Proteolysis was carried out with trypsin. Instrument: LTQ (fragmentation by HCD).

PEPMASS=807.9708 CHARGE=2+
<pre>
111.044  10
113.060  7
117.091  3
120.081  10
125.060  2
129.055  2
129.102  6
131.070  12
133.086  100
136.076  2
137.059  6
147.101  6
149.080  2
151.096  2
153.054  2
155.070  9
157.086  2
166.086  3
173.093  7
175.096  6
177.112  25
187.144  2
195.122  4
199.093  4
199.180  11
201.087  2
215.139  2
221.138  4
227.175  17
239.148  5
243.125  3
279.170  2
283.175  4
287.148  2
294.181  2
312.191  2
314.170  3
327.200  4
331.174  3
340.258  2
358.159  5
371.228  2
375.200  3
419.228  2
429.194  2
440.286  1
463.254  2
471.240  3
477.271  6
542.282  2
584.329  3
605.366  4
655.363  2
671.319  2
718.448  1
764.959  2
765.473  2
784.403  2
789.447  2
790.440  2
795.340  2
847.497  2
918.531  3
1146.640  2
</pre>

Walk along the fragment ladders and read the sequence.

The neutral mass is 1613.927 Da for the 2+ precursor at m/z 807.9708.

y series (read from the C-terminus; start 19.018, water plus a proton):
y1 166.086: +147.068 = F
y2 279.170: +113.084 = L/I
y4 477.271: +198.101 = a gap that could be P + T
y5 605.366: +128.095 = K
y6 718.448: +113.082 = L/I
y7 847.497: +129.049 = E
y8 918.531: +71.034 = A
y10 1146.640: +228.109 = a gap that could be D + L/I, or E + V, or M + P
From the final y ion to the full peptide (MH+): 468.29 = a gap, not read here

The b series is read from the N-terminus and starts from a proton (1.007):
b2 227.175: +226.168 = a mass that would fit L/I + L/I
b3 340.258: +113.083 = L/I
b5 584.329: +244.071 = a gap that could be D + E, or M(+15.99) + P

The complement of y 1146.640 lies 129.04 from b 340.258: E
The complement of y 1146.640 lies 115.03 from b 584.329: D
The complement of y 918.531 lies 113.08 from b 584.329: L/I

Partial sequence: <226.168>LEDLAELK<198.101>LF. I and L are not distinguished.

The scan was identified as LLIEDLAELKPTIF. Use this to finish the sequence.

LL accounts for the 226.168 gap (calc. 226.168).
PT accounts for the 198.101 gap (calc. 198.100).
The whole peptide comes to 1613.928 Da, against 1613.927 measured.

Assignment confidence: very strong, 99%
Matched peaks:
166.086  y1
279.170  y2
477.271  y4
605.366  y5
718.448  y6
847.497  y7
918.531  y8
1146.640  y10
227.175  b2
340.258  b3
584.329  b5
199.180  a2
120.081  immonium F